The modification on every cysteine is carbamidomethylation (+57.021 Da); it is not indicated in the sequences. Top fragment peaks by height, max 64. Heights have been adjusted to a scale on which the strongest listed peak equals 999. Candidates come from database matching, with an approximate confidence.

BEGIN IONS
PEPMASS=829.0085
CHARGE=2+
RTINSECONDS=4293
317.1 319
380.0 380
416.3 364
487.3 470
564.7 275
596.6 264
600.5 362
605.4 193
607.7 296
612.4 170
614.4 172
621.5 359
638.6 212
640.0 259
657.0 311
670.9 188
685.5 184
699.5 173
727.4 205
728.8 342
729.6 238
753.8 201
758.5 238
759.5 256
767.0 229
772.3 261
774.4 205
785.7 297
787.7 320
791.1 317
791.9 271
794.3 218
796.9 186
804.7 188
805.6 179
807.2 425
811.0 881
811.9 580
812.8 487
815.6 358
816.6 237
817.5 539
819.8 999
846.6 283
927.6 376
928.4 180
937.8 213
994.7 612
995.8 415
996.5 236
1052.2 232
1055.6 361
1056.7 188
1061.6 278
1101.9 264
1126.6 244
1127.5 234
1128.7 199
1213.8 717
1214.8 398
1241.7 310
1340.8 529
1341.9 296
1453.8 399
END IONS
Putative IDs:
- LSSGVSAKDIVLAVIGK, probability 99%
Modifications: none
Elemental formula: C74H133N19O23
Calculated mass: 1655.9822 Da
Precursor error: +12.2 ppm
Explained intensity: 41%
Assignments: 317.1 = y3, 416.3 = y4, 487.3 = y5, 600.5 = y6, 699.5 = y7, 927.6 = y9, 1055.6 = y10, 1126.6 = y11, 1213.8 = y12, 607.7 = y12++, 657.0 = y13++, 685.5 = y14++, 728.8 = y15++, 1241.7 = b13, 621.5 = b13++, 1340.8 = b14, 670.9 = b14++, 1453.8 = b15, 727.4 = b15++, 819.8 = parent-H2O++, 1056.7 = y10 isotope, 1214.8 = y12 isotope, 1341.9 = b14 isotope

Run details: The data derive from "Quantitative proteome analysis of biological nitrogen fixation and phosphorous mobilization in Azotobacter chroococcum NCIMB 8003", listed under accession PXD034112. The sample: organism: Azotobacter chroococcum; strain: NCIMB 8003; material: cells. For digestion, trypsin was used. The spectra come from Orbitrap Fusion, and fragmentation was by CID. Fragment masses are of low resolution, good to about 0.5 m/z.